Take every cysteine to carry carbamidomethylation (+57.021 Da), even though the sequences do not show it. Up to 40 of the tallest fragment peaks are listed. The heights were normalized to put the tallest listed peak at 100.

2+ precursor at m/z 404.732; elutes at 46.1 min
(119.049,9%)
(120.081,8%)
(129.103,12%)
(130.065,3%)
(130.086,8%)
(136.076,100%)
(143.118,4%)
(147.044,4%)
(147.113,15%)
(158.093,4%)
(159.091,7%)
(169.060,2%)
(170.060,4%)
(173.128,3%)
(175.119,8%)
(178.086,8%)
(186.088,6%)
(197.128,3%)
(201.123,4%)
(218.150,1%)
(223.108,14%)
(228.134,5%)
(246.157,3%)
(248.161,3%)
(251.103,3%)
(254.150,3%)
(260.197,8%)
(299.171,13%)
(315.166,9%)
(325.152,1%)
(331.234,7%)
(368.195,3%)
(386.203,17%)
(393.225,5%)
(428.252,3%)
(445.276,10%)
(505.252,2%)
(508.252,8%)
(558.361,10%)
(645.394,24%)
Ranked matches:
1. YSINALK [99%]
Mods: none
Calculated monoisotopic mass: 807.4491 Da
Intensity explained: 76%
Species: Solanum lycopersicum
Interpreted peaks:
* 129.10 = y1-H2O
* 130.09 = y1-NH3
* 136.08 = immonium Y
* 147.11 = y1
* 158.09 = NA-CO internal
* 173.13 = SI-CO internal
* 186.09 = NA internal
* 201.12 = SI internal
* 223.11 = a2
* 228.13 = IN internal
* 251.10 = b2
* 260.20 = y2
* 299.17 = INA internal
* 315.17 = SIN internal
* 331.23 = y3
* 386.20 = SINA internal
* 428.25 = y4-NH3
* 445.28 = y4
* 558.36 = y5
* 645.39 = y6

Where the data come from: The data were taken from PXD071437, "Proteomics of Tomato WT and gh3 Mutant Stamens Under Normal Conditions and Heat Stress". The material is from Solanum lycopersicum. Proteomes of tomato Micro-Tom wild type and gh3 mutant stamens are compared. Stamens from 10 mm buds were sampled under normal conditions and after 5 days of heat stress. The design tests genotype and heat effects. Stamens ground, lysed in SDT buffer, FASP tryptic digestion, nano-UPLC coupled to Q Exactive Plus orbitrap mass spectrometer. Sample conditions: strain: Micro-Tom; material: stamens from 10 mm floral buds. Proteins were digested with trypsin.